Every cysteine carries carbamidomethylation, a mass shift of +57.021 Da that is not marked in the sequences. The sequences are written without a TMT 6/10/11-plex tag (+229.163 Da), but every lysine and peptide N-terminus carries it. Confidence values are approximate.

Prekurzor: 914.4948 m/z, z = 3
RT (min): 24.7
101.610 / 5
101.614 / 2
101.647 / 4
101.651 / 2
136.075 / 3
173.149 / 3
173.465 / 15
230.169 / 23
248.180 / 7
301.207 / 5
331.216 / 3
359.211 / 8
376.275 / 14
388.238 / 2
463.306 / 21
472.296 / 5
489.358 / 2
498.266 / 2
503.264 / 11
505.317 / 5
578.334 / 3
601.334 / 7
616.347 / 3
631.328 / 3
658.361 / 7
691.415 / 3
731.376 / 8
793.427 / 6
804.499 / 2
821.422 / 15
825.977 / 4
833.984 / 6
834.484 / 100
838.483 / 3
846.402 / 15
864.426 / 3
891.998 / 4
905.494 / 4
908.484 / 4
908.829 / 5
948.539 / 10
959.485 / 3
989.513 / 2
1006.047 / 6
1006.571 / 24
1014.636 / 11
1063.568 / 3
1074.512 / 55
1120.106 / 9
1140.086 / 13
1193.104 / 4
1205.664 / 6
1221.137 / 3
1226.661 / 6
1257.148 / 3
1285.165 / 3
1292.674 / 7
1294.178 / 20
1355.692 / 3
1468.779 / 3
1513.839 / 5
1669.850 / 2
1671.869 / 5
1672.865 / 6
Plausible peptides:
1) ASDLDDLDPTGQNRPILIDSK [99%]
Molecular formula: C112[13C]8H199N29[15N]2O41; Monoisotopic mass: 2740.4649 Da; Mass error: -0.8 ppm; Share of listed intensity explained: 60%; Backbone bonds with an ion: 14 of 20; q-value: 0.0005; Protein: Amidohydrolase 3 domain-containing protein (CTHT_0055500, G0SC11); Location: 139-159; Species: Chaetomium thermophilum; Order not fixed by the main ion series: P9-R14, P15-I16
Interpreted peaks:
230.17	whole tag
301.21	b1
376.28	y1
388.24	b2
463.31	y2
503.26	b3
578.33	y3
616.35	b4
691.42	y4
731.38	b5
804.50	y5
825.98	y13-NH3++
834.48	y13++
846.40	b6
864.43	b14++
892.00	y14++
908.48	p-H2O+++
948.54	y15++
959.49	b7
1006.05	y16++
1014.64	y7
1063.57	y17++
1074.51	b8
1120.11	y18++
1140.09	b19++
1221.14	y20++

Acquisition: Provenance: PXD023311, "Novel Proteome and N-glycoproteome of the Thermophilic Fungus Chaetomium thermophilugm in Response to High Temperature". Sample organism: Thermochaetoides thermophila. Experimental condition: strain: CGMCC 3.17990; material: mycelium; medium: CCM medium; time: 3 days growth; temperature: 30, 50 and 55 °C mixed in one TMT set; fraction: 11. Protease: trypsin. For these measurements the instrument was Q Exactive Plus and fragmentation was done by HCD.